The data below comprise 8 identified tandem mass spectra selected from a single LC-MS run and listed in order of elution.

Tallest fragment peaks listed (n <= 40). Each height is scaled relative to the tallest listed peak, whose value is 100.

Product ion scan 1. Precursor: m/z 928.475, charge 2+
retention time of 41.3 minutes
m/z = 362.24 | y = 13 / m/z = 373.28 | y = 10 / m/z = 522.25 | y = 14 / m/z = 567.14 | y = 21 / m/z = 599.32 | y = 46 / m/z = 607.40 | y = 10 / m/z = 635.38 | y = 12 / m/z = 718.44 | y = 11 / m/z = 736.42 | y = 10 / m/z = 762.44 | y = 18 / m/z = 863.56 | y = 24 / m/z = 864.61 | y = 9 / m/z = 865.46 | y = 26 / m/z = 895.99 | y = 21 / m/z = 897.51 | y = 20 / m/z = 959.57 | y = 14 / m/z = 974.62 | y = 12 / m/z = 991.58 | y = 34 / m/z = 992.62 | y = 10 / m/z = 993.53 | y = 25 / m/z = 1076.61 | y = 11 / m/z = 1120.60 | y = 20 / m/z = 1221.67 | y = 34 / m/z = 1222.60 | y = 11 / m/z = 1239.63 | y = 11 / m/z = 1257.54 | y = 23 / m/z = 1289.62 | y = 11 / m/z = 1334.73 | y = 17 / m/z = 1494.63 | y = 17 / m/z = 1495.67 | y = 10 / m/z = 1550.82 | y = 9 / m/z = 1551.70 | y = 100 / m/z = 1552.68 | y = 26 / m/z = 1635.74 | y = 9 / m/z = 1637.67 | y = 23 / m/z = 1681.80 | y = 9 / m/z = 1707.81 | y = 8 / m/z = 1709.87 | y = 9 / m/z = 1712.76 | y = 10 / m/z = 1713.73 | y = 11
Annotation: 373.28 -> y3, 599.32 -> y5, 762.44 -> y6, 863.56 -> y7, 991.58 -> y8, 1120.60 -> y9, 1221.67 -> y10, 1334.73 -> y11, 1494.63 -> y12, 362.24 -> b1, 522.25 -> b2, 635.38 -> b3, 736.42 -> b4, 865.46 -> b5, 993.53 -> b6, 1257.54 -> b8, 1681.80 -> b12, 718.44 -> b4-H2O, 1076.61 -> b7-H2O, 1239.63 -> b8-H2O, 607.40 -> a3, 864.61 -> y7 isotope, 992.62 -> y8 isotope, 1222.60 -> y10 isotope, 1495.67 -> y12 isotope
Suggested sequence: [iTRAQ8plex]-GC[Carbamidomethyl]LTEQTYPEVVR
Certainty: 99%

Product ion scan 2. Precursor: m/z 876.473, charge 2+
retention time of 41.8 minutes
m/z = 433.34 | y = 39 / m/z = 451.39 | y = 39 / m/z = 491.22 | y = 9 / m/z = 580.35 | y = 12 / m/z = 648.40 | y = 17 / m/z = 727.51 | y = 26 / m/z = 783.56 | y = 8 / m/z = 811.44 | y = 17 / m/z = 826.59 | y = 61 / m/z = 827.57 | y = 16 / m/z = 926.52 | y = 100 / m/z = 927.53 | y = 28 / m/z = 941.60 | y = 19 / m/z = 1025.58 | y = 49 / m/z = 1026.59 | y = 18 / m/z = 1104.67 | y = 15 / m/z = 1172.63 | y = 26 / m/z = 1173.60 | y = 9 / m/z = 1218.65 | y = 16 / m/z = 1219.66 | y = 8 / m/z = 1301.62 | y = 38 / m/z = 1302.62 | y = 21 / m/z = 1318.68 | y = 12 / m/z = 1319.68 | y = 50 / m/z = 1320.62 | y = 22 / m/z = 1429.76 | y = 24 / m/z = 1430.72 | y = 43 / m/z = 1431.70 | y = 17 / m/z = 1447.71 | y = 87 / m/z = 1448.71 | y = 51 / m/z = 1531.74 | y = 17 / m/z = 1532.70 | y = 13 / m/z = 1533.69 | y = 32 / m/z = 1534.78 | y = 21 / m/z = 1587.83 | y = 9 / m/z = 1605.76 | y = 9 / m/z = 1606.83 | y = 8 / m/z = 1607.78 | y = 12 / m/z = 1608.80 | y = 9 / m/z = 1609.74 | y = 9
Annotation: 451.39 -> y1, 580.35 -> y2, 727.51 -> y3, 826.59 -> y4, 941.60 -> y5, 1104.67 -> y6, 1218.65 -> y7, 1319.68 -> y8, 433.34 -> b1, 648.40 -> b3, 811.44 -> b4, 926.52 -> b5, 1025.58 -> b6, 1172.63 -> b7, 1301.62 -> b8, 783.56 -> a4, 827.57 -> y4 isotope, 927.53 -> b5 isotope, 1026.59 -> b6 isotope, 1173.60 -> b7 isotope, 1219.66 -> y7 isotope, 1302.62 -> b8 isotope, 1320.62 -> y8 isotope
Suggested sequence: [iTRAQ8plex]-QTNYDVFEK[iTRAQ8plex]
Certainty: 99%

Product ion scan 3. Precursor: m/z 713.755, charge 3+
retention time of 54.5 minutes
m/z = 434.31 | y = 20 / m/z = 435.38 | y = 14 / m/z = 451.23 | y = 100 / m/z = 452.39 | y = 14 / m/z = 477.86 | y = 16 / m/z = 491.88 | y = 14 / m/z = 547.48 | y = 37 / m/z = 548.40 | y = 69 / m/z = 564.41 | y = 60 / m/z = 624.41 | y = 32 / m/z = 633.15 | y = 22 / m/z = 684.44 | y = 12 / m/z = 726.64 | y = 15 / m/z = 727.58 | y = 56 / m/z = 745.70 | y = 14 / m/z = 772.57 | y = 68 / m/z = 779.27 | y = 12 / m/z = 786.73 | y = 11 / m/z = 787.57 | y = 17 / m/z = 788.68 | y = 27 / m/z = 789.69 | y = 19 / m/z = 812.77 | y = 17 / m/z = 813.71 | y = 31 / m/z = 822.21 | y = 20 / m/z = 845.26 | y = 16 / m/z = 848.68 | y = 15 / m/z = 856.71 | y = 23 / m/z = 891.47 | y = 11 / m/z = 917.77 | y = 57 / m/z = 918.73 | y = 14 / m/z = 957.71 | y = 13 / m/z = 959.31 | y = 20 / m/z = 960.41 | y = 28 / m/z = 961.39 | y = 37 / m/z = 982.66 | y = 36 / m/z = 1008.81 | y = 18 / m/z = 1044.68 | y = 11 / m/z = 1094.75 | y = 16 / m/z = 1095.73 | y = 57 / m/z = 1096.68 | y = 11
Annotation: 451.23 -> y1, 564.41 -> y2, 727.58 -> y3, 856.71 -> y4, 957.71 -> y5, 1044.68 -> y6, 684.44 -> y9++, 434.31 -> b1, 547.48 -> b2, 772.57 -> b4, 982.66 -> b6, 491.88 -> b6++, 1095.73 -> b7, 548.40 -> b7++, 452.39 -> y1 isotope, 1096.68 -> b7 isotope
Suggested sequence: [iTRAQ8plex]-ELPQPLLSTEYLK[iTRAQ8plex]
Certainty: 99%

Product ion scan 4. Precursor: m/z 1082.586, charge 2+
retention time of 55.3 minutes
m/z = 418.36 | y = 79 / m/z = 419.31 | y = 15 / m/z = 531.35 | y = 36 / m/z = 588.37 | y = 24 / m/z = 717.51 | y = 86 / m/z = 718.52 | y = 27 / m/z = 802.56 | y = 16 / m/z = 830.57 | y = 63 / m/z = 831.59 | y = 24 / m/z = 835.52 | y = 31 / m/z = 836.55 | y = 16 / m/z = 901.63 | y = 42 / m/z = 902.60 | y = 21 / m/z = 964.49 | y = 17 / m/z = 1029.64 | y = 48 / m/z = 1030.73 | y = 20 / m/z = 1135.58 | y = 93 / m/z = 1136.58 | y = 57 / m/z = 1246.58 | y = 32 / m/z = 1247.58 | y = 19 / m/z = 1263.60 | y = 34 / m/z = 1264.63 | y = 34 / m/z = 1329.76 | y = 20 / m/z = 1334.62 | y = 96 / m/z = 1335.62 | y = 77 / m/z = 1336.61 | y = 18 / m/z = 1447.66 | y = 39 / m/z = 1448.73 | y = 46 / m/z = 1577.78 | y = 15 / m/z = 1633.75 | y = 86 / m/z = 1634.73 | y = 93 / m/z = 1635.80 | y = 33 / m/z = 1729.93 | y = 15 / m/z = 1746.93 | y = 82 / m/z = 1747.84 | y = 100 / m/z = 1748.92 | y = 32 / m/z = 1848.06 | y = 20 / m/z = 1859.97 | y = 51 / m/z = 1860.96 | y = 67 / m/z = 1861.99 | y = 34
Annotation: 835.52 -> y8, 964.49 -> y9, 1135.58 -> y11, 1263.60 -> y12, 1334.62 -> y13, 1447.66 -> y14, 1633.75 -> y16, 1746.93 -> y17, 418.36 -> b1, 531.35 -> b2, 588.37 -> b3, 717.51 -> b4, 830.57 -> b5, 901.63 -> b6, 1029.64 -> b7, 1329.76 -> b10, 1848.06 -> b15, 1729.93 -> y17-NH3, 802.56 -> a5, 419.31 -> b1 isotope, 718.52 -> b4 isotope, 831.59 -> b5 isotope, 836.55 -> y8 isotope, 902.60 -> b6 isotope, 1030.73 -> b7 isotope, 1136.58 -> y11 isotope, 1335.62 -> y13 isotope, 1634.73 -> y16 isotope, 1747.84 -> y17 isotope
Suggested sequence: [iTRAQ8plex]-LLGEIAQGNENYAGIAAR
Certainty: 99%

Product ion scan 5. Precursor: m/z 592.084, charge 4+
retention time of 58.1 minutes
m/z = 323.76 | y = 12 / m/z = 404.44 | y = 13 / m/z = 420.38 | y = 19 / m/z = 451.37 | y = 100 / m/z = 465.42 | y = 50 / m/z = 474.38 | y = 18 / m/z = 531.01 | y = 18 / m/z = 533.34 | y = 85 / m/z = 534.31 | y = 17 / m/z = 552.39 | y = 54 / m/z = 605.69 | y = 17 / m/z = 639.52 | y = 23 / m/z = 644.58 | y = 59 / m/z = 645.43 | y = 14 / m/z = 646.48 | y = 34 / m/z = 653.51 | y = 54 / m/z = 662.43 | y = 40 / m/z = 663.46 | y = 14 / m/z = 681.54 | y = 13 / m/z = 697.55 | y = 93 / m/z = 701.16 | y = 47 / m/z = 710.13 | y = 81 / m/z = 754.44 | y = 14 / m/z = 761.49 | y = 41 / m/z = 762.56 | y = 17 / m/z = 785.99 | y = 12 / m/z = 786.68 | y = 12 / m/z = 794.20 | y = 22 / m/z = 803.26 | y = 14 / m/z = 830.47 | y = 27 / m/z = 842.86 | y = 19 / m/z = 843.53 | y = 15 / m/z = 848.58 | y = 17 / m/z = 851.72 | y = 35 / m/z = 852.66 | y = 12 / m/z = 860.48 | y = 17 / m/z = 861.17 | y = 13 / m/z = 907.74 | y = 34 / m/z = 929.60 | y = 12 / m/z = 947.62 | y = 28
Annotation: 451.37 -> y1, 552.39 -> y2, 681.54 -> y3, 653.51 -> y8++, 710.13 -> y9++, 803.26 -> y11++, 860.48 -> y12++, 420.38 -> b1, 533.34 -> b2, 646.48 -> b3, 761.49 -> b4, 848.58 -> b5, 947.62 -> b6, 531.01 -> b7++, 785.99 -> b11++, 907.74 -> b13++, 830.47 -> b5-H2O, 929.60 -> b6-H2O, 534.31 -> b2 isotope, 762.56 -> b4 isotope
Suggested sequence: [iTRAQ8plex]-DLLDSVLPHLYNETK[iTRAQ8plex]
Certainty: 99%

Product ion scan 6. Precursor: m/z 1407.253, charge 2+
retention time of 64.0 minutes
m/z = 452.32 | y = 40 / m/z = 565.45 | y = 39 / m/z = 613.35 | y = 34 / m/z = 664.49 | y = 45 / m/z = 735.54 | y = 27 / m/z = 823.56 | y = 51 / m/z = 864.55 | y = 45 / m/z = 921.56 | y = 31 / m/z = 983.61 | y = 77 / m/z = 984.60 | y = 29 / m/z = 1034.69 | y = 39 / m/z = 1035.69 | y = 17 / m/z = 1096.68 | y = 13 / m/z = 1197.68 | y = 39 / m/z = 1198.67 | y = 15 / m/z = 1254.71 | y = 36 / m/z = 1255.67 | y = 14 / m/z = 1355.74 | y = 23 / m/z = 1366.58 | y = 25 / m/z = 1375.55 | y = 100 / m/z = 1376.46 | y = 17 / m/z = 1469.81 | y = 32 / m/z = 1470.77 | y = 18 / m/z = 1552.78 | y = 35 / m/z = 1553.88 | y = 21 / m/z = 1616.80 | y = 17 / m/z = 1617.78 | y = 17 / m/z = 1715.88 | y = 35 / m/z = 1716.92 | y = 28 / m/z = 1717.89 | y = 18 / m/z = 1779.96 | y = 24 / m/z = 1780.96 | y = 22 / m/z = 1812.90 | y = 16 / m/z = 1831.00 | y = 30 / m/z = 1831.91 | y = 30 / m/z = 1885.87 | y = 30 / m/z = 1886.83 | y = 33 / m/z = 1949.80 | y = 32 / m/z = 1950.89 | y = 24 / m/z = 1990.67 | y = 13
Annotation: 613.35 -> y5, 823.56 -> y7, 983.61 -> y8, 1096.68 -> y9, 1254.71 -> y11, 1355.74 -> y12, 1469.81 -> y13, 1779.96 -> y15, 452.32 -> b1, 565.45 -> b2, 664.49 -> b3, 735.54 -> b4, 864.55 -> b5, 921.56 -> b6, 1034.69 -> b7, 1831.00 -> b14, 1812.90 -> b14-H2O, 1197.68 -> y10 or b8, 1616.80 -> y14 or b12, 984.60 -> y8 isotope, 1035.69 -> b7 isotope, 1255.67 -> y11 isotope, 1470.77 -> y13 isotope, 1780.96 -> y15 isotope, 1831.91 -> b14 isotope
Suggested sequence: [iTRAQ8plex]-FIVAEGLYM[Oxidation]NTGTIC[Carbamidomethyl]PLPELVR
Certainty: 99%

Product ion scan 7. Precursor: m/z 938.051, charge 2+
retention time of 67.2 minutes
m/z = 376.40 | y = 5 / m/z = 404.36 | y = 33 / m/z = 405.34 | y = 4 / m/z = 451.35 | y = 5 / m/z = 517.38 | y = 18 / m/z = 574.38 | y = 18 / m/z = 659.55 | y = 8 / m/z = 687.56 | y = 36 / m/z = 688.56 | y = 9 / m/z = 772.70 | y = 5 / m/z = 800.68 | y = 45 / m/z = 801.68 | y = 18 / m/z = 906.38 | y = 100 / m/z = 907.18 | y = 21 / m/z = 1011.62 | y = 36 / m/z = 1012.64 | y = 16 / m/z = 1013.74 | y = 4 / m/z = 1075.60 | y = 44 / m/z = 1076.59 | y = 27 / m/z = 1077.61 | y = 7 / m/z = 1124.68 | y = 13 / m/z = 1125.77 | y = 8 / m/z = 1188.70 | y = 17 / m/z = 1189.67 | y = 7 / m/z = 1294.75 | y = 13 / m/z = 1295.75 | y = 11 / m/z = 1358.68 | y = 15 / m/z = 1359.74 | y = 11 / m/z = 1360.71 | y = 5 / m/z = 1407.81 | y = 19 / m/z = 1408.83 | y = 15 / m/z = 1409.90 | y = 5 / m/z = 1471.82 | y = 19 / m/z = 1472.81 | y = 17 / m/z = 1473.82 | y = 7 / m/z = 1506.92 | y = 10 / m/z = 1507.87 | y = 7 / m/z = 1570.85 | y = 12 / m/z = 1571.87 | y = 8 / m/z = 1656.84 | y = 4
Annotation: 1075.60 -> y9, 1188.70 -> y10, 1358.68 -> y12, 1471.82 -> y13, 404.36 -> b1, 517.38 -> b2, 574.38 -> b3, 687.56 -> b4, 800.68 -> b5, 376.40 -> a1, 659.55 -> a4, 772.70 -> a5, 405.34 -> b1 isotope, 688.56 -> b4 isotope, 801.68 -> b5 isotope, 1076.59 -> y9 isotope, 1189.67 -> y10 isotope, 1359.74 -> y12 isotope, 1472.81 -> y13 isotope
Suggested sequence: [iTRAQ8plex]-VLGLLPEEITAM[Oxidation]LR
Certainty: 90%

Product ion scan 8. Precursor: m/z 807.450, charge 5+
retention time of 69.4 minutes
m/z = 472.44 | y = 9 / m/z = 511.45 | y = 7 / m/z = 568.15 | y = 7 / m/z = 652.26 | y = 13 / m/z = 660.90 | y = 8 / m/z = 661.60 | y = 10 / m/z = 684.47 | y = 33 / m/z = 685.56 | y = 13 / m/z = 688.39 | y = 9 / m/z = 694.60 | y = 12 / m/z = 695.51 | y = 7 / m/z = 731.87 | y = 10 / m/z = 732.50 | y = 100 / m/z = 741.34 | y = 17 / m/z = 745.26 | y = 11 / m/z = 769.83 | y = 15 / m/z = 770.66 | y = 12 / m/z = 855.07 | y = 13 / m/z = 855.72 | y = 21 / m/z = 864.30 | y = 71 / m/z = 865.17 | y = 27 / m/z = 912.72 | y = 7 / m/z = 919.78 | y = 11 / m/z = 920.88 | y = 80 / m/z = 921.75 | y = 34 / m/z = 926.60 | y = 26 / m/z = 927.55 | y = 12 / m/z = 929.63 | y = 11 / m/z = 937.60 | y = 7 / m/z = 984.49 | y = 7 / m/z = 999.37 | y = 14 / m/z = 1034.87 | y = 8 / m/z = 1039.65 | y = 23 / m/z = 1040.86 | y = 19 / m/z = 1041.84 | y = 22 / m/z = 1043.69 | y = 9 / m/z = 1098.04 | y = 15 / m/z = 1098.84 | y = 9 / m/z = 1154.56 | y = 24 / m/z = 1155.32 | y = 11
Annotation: 472.44 -> y4, 684.47 -> y6, 926.60 -> y8, 1039.65 -> y9, 864.30 -> y15++, 920.88 -> y16++, 511.45 -> b4++, 568.15 -> b5++, 660.90 -> b7++, 741.34 -> b8++, 919.78 -> b11++, 984.49 -> b12++, 855.07 -> b10++ or y15-H2O++, 685.56 -> y6 isotope, 927.55 -> y8 isotope
Suggested sequence: [iTRAQ8plex]-K[iTRAQ8plex]GQVLSVC[Carbamidomethyl]VEEENIIPYITNVLQNPDLALR
Certainty: 90%

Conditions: The sample was taken from Rattus rattus. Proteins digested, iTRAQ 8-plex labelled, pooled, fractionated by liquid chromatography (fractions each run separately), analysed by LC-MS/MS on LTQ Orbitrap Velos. Conditions of this sample: material: INS-1E insulinoma cells; strain: INS-1E. Proteins were digested with trypsin. Instrument and fragmentation method: LTQ Orbitrap Velos, CID. Expect fragment mass errors of up to 0.5 m/z.